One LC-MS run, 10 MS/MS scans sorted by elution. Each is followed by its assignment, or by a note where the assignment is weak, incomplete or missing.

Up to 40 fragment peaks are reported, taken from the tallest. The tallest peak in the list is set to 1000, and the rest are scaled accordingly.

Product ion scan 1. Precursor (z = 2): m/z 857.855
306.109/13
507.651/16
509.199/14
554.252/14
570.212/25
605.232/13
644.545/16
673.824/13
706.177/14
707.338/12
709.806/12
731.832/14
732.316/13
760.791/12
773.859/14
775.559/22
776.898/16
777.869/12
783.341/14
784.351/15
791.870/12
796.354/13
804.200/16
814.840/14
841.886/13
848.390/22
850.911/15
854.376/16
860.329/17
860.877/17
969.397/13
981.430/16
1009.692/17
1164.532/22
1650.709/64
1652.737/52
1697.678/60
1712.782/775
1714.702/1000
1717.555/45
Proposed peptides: none found

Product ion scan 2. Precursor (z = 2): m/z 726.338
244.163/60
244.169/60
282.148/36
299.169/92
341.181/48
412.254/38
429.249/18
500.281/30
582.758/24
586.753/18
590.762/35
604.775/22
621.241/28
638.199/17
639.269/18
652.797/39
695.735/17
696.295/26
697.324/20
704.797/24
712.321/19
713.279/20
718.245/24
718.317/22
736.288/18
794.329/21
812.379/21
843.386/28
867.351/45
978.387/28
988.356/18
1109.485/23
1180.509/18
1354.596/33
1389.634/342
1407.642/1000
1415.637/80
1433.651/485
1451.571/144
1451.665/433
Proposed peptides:
1) NIAIEGTNDAANPK, carrying an aluminium ion in place of three protons (+23.958 Da) at an undetermined site (tentative, 40%)
Fragment matches:
mz,ion
244.163,y2
282.148,b3-NH3
299.169,b3
341.181,y3-NH3
412.254,b4
429.249,y4
500.281,y5
639.269,y6
736.288,y7-NH3
1451.665,prec

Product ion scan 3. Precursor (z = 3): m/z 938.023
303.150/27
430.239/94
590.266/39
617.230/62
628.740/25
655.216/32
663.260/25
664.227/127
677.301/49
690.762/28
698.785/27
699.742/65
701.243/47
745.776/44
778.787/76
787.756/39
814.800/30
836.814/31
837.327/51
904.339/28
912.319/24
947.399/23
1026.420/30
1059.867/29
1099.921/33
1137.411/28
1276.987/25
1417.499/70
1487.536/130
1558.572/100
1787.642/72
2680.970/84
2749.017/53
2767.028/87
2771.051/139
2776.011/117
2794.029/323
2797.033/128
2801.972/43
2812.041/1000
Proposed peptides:
1) M[+15.9949]QDNQTELETTAAANDTSC[+57.0215]SC[+57.0215]PSAR and a calcium ion in place of two protons (+37.947 Da), position not fixed by the fragments (tentative, 40%)
Fragment matches:
mz,ion
430.239,y4
590.266,y5
663.260,y12^2+
677.301,y6
698.785,y13^2+
837.327,y7
947.399,y18-H2O^2+
1487.536,b13
1558.572,b14
1787.642,b16
2812.041,prec

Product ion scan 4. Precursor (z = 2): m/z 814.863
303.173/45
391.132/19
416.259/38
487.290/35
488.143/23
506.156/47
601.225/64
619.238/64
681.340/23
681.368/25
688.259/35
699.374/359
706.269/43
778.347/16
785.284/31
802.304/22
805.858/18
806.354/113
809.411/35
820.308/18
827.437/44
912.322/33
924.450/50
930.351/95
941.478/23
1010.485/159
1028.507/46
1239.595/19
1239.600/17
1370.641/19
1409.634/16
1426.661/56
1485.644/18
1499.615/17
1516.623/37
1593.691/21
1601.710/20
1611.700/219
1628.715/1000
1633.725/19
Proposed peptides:
1) DSGMDLS[-18.0106]NQPDAIQR (good, 90%)
Modified residues: dehydration on S7; Calculated mass: 1627.7260 Da; Source protein: Chaperone protein DnaK (dnaK, B2UKV6); Protein positions: 244-258
Fragment matches:
mz,ion
303.173,y2
391.132,b4
416.259,y3
487.290,y4
488.143,b5-H2O
506.156,b5
601.225,b6-H2O
619.238,b6
681.368,y6-H2O
688.259,b7
699.374,y6
785.284,b8-NH3
802.304,b8
805.858,prec-H2O^2+
806.354,prec-NH3^2+
809.411,y7-H2O
827.437,y7
924.450,y8-NH3
930.351,b9
941.478,y8
1010.485,y9
1409.634,y13-NH3
1426.661,y13

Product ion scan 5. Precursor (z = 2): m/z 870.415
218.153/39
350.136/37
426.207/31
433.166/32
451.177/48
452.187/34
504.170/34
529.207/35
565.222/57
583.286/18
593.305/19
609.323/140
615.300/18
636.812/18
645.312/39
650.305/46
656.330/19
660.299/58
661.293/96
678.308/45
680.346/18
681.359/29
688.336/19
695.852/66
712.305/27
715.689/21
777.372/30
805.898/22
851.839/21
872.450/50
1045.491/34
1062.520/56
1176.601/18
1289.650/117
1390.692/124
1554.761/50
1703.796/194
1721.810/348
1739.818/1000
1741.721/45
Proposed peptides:
1) EGYTNIH[+15.9949]TQAYEVAK (fair, 70%)
Fragment matches:
mz,ion
218.153,y2
350.136,b3
433.166,b4-H2O
451.177,b4
565.222,b5
609.323,y5
636.812,y11-NH3^2+
660.299,b6-H2O
661.293,b6-NH3
678.308,b6
695.852,y12^2+
712.305,b12^2+
777.372,y13^2+
805.898,y14^2+
1045.491,y9-NH3
1062.520,y9
1289.650,y11
1390.692,y12
1739.818,prec

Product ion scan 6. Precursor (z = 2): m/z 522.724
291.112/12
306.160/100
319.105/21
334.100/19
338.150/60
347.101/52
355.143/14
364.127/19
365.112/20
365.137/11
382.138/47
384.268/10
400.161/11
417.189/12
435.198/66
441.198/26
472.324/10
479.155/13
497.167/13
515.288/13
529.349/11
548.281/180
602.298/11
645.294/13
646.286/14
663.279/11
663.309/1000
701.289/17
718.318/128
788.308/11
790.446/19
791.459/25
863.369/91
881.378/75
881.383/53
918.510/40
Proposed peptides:
1) YW[+31.9898]DIEMR (good, 90%)
Modified residues: dioxidation on W2; Calculated mass: 1043.4382 Da; Source protein: Glutamate decarboxylase (Amuc_0372, B2UN99); Protein positions: 170-176
Fragment matches:
mz,ion
306.160,y2
334.100,internal W[+31.9898]D
364.127,b2-H2O
382.138,b2
417.189,y3-H2O
435.198,y3
441.198,y6^2+
479.155,b3-H2O
497.167,b3
548.281,y4
645.294,y5-H2O
646.286,y5-NH3
663.309,y5
863.369,y6-H2O
881.383,y6

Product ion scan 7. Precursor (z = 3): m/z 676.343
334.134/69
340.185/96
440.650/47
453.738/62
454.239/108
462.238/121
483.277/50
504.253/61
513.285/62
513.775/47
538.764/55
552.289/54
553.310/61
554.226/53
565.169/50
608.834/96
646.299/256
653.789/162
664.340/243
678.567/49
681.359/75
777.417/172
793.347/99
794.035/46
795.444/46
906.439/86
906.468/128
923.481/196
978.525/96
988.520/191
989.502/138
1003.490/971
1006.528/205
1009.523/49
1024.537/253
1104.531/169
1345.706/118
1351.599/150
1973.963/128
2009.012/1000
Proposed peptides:
1) QALRPDLETPIEW[+15.9949]EWK (speculative, 30%)
2) QALRPDLETPIEWEW[+15.9949]K (speculative, 5%)
Too few site-determining ions to place the modification firmly.
Fragment matches (first sequence):
mz,ion
340.185,internal PIE
453.738,b8-NH3^2+
462.238,y3
504.253,b9-NH3^2+
552.289,b10-H2O^2+
608.834,b11-H2O^2+
646.299,y4-H2O
664.340,b6-NH3
681.359,b6
777.417,b7-NH3
793.347,y5
906.439,y6
906.468,b8-NH3
923.481,b8
1003.490,y7
1006.528,b9-H2O
1024.537,b9
1104.531,y8
1345.706,b12-H2O

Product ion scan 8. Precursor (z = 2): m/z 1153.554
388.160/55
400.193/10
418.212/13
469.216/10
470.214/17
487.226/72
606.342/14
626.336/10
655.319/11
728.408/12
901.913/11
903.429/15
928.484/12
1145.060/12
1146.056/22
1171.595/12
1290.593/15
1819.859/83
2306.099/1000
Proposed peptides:
1) GW[+15.9949]QVPAFTLPANC[+57.0215]QDTVVMR (tentative, 40%)
Fragment matches:
mz,ion
388.160,b3
469.216,b4-H2O
487.226,b4
655.319,b6
901.913,y16-NH3^2+
903.429,b8
1290.593,y11
1819.859,y16
2306.099,prec

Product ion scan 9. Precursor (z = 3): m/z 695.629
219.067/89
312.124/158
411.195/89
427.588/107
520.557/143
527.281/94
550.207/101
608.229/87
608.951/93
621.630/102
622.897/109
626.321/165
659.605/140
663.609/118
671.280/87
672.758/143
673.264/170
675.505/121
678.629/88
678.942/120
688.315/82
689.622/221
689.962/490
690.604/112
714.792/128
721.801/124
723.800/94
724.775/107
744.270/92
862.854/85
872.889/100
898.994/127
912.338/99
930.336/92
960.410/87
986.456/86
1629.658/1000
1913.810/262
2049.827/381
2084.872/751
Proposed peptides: no reliable match

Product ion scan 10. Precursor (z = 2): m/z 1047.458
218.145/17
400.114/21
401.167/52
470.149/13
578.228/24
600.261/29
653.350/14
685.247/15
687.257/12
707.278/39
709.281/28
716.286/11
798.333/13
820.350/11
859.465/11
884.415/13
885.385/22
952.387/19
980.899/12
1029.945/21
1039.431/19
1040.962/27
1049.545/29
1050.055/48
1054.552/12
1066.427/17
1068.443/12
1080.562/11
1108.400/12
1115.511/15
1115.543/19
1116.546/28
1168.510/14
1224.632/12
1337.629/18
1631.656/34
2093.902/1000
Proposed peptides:
1) LN[+0.9840]GDAQDTIVDMLENC[+57.0215]ER (good, 85%)
Modified residues: deamidation on N2 and carbamidomethylation on C16; Calculated mass: 2092.9041 Da; Source protein: Uncharacterized protein (Amuc_1213, B2URF3); Protein positions: 91-108
Fragment matches:
mz,ion
401.167,b4
578.228,y4
600.261,b6
707.278,y5
798.333,b8-H2O
820.350,y6
1066.427,y8
2093.902,prec

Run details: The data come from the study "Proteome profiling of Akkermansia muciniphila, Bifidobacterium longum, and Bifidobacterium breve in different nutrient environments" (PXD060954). The sample was prepared from Akkermansia muciniphila ATCC BAA-835. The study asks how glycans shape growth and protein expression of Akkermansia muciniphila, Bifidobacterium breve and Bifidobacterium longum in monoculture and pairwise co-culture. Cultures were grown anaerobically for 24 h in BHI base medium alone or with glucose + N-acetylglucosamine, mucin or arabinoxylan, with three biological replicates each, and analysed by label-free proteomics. Sample conditions: strain: ATCC BAA-835; treatment: monoculture; medium: BHI base medium; material: cell pellet; time: 24 h. Enzyme used for proteolysis: trypsin. Recorded on timsTOF Pro.